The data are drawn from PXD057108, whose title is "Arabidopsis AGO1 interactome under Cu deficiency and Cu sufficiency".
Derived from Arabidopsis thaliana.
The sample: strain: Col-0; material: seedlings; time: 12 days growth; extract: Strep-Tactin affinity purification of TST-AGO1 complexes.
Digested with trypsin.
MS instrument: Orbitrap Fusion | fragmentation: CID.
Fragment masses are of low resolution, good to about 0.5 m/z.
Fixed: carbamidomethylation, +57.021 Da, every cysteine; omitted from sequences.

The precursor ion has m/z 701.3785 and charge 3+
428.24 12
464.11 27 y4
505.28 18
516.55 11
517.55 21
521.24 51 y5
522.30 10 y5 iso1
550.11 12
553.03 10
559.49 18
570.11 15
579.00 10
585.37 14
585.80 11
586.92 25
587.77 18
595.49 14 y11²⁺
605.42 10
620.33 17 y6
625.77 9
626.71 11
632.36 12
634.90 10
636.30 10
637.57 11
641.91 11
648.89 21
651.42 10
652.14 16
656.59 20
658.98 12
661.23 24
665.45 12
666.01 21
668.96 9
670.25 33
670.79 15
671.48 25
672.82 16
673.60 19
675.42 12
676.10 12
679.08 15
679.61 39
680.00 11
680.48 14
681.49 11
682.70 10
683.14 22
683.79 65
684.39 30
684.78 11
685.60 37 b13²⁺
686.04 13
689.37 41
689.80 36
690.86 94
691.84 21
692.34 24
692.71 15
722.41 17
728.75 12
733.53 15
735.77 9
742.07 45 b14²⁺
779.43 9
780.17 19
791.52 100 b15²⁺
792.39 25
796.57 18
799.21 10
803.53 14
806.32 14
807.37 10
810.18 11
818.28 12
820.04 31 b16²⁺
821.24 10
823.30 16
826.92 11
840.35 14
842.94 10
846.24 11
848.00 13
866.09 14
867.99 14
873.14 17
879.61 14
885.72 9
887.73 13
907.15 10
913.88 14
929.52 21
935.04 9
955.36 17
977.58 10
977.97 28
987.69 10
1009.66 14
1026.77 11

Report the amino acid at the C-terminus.
Arginine, written R.

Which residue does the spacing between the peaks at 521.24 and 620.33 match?
The two peaks differ by 99.09; this matches valine (V), residue mass 99.07.

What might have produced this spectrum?
DAGVTIKEVDEVLLVGGMTR, near certain, 98%

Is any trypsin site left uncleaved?
1 found, after K7.